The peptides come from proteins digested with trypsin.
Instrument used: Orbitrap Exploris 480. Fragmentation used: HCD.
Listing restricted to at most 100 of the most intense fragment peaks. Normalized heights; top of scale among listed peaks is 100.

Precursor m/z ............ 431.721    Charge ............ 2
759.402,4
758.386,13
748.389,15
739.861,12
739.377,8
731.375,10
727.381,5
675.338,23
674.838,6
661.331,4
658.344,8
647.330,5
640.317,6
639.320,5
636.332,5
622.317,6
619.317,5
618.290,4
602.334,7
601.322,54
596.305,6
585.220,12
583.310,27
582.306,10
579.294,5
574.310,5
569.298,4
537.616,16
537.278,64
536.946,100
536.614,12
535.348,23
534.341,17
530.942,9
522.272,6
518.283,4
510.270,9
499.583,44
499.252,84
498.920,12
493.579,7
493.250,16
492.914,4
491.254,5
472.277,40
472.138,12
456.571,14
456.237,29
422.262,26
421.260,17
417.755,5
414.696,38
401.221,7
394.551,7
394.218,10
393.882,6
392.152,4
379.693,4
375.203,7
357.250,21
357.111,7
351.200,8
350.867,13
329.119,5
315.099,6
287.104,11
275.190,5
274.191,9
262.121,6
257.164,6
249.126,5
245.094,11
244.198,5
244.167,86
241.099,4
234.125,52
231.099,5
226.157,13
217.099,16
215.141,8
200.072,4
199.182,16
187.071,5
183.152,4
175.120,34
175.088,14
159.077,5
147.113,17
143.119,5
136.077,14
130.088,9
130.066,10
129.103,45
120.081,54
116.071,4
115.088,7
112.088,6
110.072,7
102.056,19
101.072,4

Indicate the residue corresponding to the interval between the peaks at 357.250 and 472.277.
The gap is 115.027, which matches aspartate (D), residue mass 115.027.

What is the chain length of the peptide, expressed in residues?
It contains 7 residues.

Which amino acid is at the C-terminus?
K, that is, lysine.

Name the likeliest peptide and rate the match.
NFEDLPK
Chance of being right: 99%

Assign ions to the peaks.
147.113 = y1 +K; 244.167 = y2 +P; 357.250 = y3 +L; 472.277 = y4 +D; 601.322 = y5 +E; 748.389 = y6 +F; 262.121 = b2 +NF; 129.103 = y1-H2O; 130.088 = y1-NH3; 226.157 = y2-H2O; 583.310 = y5-H2O; 245.094 = b2-NH3; 234.125 = a2; 102.056 = imm. E; 120.081 = imm. F

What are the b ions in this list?
b2.

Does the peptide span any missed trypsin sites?
The peptide contains none.